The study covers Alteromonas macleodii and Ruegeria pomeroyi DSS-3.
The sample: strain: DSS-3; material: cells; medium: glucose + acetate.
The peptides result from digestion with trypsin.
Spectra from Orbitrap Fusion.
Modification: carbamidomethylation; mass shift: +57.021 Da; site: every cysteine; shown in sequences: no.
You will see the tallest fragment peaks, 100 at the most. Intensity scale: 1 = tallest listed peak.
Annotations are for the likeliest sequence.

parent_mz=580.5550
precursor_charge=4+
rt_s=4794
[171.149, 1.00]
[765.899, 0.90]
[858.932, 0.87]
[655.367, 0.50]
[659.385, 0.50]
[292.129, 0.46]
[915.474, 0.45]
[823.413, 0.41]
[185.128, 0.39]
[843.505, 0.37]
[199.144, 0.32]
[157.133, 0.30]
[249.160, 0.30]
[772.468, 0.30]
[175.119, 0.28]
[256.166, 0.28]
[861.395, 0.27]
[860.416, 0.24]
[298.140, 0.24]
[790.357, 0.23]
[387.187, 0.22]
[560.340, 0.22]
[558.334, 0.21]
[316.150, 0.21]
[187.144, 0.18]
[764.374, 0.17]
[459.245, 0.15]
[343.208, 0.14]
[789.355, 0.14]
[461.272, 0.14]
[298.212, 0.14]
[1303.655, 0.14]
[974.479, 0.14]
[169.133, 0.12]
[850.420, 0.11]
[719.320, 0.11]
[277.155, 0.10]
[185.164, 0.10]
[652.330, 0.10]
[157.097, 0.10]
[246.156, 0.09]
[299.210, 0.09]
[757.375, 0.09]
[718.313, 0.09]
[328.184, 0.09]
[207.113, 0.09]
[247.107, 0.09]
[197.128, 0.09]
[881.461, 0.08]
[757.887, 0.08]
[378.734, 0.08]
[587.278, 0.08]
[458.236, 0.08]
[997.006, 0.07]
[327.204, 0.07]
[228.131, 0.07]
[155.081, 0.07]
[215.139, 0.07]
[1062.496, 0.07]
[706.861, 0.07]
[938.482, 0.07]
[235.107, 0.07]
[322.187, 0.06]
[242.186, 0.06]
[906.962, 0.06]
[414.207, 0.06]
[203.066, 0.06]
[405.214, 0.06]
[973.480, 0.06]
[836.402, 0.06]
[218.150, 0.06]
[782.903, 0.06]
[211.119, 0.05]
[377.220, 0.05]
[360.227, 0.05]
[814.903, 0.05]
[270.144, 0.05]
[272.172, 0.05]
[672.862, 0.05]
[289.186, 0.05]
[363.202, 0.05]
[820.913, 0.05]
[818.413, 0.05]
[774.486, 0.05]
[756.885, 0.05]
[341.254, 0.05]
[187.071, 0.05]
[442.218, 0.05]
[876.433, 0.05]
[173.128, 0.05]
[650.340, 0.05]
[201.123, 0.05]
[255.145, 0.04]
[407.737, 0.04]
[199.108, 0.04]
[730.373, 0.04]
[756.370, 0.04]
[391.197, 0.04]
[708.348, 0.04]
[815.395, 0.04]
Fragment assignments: 175.119 = y1 +R; 322.187 = y2 +F; 459.245 = y3 +H; 655.367 = y5 +PV; 328.184 = y5++; 881.461 = y7 +PE; 938.482 = y8 +G; 1303.655 = y12; 652.330 = y12++; 765.899 = y14++ +AR; 823.413 = y15++ +D; 858.932 = y16++ +A; 915.474 = y17++ +L; 997.006 = y18++ +Y; 199.144 = b2 +VV; 256.166 = b3 +G; 327.204 = b4 +A; 442.218 = y3-NH3; 814.903 = y15-NH3++; 850.420 = y16-NH3++; 906.962 = y17-NH3++; 171.149 = a2; 299.210 = a4; 155.081 = int PG; 157.097 = int VG; 157.133 = int LA-CO; 169.133 = int PV-CO; 185.128 = int LA; 187.071 = int AD; 197.128 = int PV; 207.113 = int AY-CO; 235.107 = int AY; 249.160 = int YL-CO; 277.155 = int YL; 292.129 = int GAY; 391.197 = int VGAY; 405.214 = int GAYL; 414.207 = int ADAR
Possible sequences:
* VVGAYLADARPGPNGPEPVHFR, probability 0.99
Modifications: none
Formula: C105H159N31O29
Explained intensity: 56%
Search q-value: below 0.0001
Organism: Ruegeria pomeroyi